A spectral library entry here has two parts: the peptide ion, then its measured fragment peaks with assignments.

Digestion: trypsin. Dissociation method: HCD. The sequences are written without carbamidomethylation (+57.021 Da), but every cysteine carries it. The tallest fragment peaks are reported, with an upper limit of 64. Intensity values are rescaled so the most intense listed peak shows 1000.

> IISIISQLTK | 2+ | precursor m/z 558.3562
<pre>
120.0810 (838)
129.0662 (66)
129.1027 (418) (y1-H2O+)
130.0660 (64)
130.0865 (344) (y1-NH3+)
136.0761 (97)
138.0665 (57)
138.5660 (47)
147.1129 (501) (y1+)
159.0922 (133)
171.1126 (88)
173.1290 (151)
183.1492 (104)
185.1651 (521)
199.1810 (997) (a2+)
201.1235 (280)
211.1446 (67)
213.1606 (110)
216.0980 (69)
227.1762 (222) (b2+)
233.1661 (74)
248.1622 (87) (y2+)
251.1509 (61)
257.1390 (77)
260.1978 (162)
261.1604 (86)
285.1353 (112)
296.1981 (109) (b3-H2O+)
311.1738 (50) (internal ISQ-H2O)
314.2086 (149) (b3+)
329.1819 (64) (internal ISQ)
342.1876 (63)
350.1358 (47)
366.1789 (285)
392.2440 (66)
443.7595 (197)
444.2558 (126)
455.2740 (56)
489.3003 (52) (y4+)
490.2552 (48)
491.2772 (49)
511.2924 (70)
513.2493 (140)
513.3489 (59)
529.2983 (74)
548.7941 (66)
576.3383 (292) (y5+)
601.3752 (125)
602.3746 (221)
647.3310 (165)
689.4239 (275) (y6+)
723.3834 (74)
739.4098 (94)
740.4094 (103)
748.4542 (57)
749.4478 (159)
794.3992 (96)
802.5018 (170) (y7+)
810.4503 (71)
811.4507 (100)
856.4066 (66)
871.5339 (78) (y8-H2O+)
889.5362 (1000) (y8+)
907.4739 (62)
</pre>
Chance of being right: 0.99

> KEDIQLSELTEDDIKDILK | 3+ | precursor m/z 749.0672
<pre>
186.1246 (539)
187.1451 (403) (y3++)
199.0710 (186) (internal SE-H2O)
201.1238 (358) (internal LS)
214.1192 (409)
215.1403 (308) (internal LT)
217.0826 (192) (internal SE)
225.1234 (209)
228.1353 (343)
229.1182 (233) (internal DI)
229.4870 (343)
240.1330 (269) (b2-H2O+)
260.1979 (475) (y2+)
261.1597 (311)
312.1550 (206)
357.1727 (224)
361.1890 (432)
373.2823 (365) (y3+)
484.2012 (228)
486.2550 (216) (b4+)
579.3015 (416) (b10++)
595.3223 (389) (y10++)
597.2947 (301) (b5-NH3+)
600.3193 (742)
614.3167 (277) (b5+)
616.4025 (341) (y5+)
685.3297 (215)
727.3961 (479) (b6+)
729.4988 (240) (y6+)
743.3928 (255) (precursor-NH3+++)
814.4316 (249) (b7+)
844.5090 (244) (y7+)
937.4613 (315)
943.4802 (1000) (b8+)
959.5450 (452) (y8+)
984.9837 (242) (b17-NH3++)
994.0102 (300)
1056.5410 (283) (b9+)
1078.5723 (220)
1088.5884 (631) (y9+)
1189.6279 (934) (y10+)
1257.1335 (283)
</pre>
Chance of being right: 0.99

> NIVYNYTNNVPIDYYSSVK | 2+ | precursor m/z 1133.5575
<pre>
183.1143 (26)
200.1396 (510) (a2+)
227.4863 (24)
228.1348 (423) (b2+)
252.1093 (41)
272.7233 (25)
278.0116 (27)
278.1136 (107) (internal YN)
326.1732 (61) (internal PID)
327.2042 (342) (b3+)
330.1387 (29) (internal TNN)
333.2167 (35) (y3+)
346.1730 (39)
377.1830 (63) (internal VYN)
420.2444 (109) (y4+)
441.1809 (33) (internal YNY)
489.2360 (37) (internal PIDY)
583.3120 (111) (y5+)
604.3104 (32) (b5+)
624.2961 (39)
689.2912 (36)
721.3242 (39)
739.3278 (46) (internal PIDYYS)
746.3737 (132) (y6+)
750.3574 (49) (b6-NH3+)
767.3726 (91) (b6+)
808.3513 (45)
852.3690 (31)
861.4021 (122) (y7+)
862.4167 (42)
869.3837 (50)
952.4541 (34)
962.4653 (31)
1053.5061 (53)
1071.5374 (1000) (y9+)
1096.5222 (38) (b9+)
1170.6049 (113) (y10+)
1284.6531 (60) (y11+)
1285.6610 (66) (y11+ isotope)
1398.6927 (116) (y12+)
1483.7496 (38)
1499.7350 (177) (y13+)
1662.7885 (66) (y14+)
1663.8237 (60)
1760.8256 (47)
1776.8510 (96) (y15+)
1777.8042 (51)
1806.7335 (33)
1939.8973 (96) (y16+)
</pre>
Chance of being right: 0.99

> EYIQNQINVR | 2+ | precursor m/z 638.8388
<pre>
136.0760 (627) (Imm-Y)
147.1133 (173)
159.0925 (141)
175.1196 (318) (y1+)
183.0780 (79)
186.0889 (42)
186.1254 (46) (internal NV-CO)
187.1454 (52)
198.0878 (45)
200.1033 (248)
210.0267 (141)
214.1201 (70) (internal NV)
215.1399 (47)
216.0982 (40)
217.1385 (52)
219.0809 (54)
226.0826 (80)
242.1511 (95) (internal IQ)
243.1084 (80) (internal QN)
247.0794 (43)
247.1075 (183)
249.1607 (73)
265.1190 (818) (a2+)
274.1878 (97) (y2+)
275.1039 (157) (b2-H2O+)
284.1689 (40)
293.1143 (518) (b2+)
354.1411 (58)
356.1931 (46) (internal IQN)
360.1928 (63)
388.2343 (295) (y3+)
407.2020 (41)
427.2384 (173)
484.2640 (67)
500.7710 (52)
501.3193 (273) (y4+)
521.2422 (71)
549.2318 (117)
618.3264 (73)
621.2855 (48)
629.3742 (211) (y5+)
661.3318 (64)
665.2943 (43)
683.3151 (43)
726.3873 (134) (y6-NH3+)
731.4084 (63)
732.4141 (91)
743.4195 (830) (y6+)
758.3443 (43) (b6-H2O+)
759.3360 (43) (b6-NH3+)
776.3672 (64) (b6+)
777.3600 (113)
837.4186 (77)
854.4533 (325) (y7-NH3+)
871.4778 (1000) (y7+)
882.4437 (85)
890.4980 (40)
962.4397 (50)
963.4403 (228)
964.4583 (46)
967.5110 (43)
984.5616 (320) (y8+)
1000.5273 (160)
1076.5354 (86)
</pre>
Chance of being right: 0.99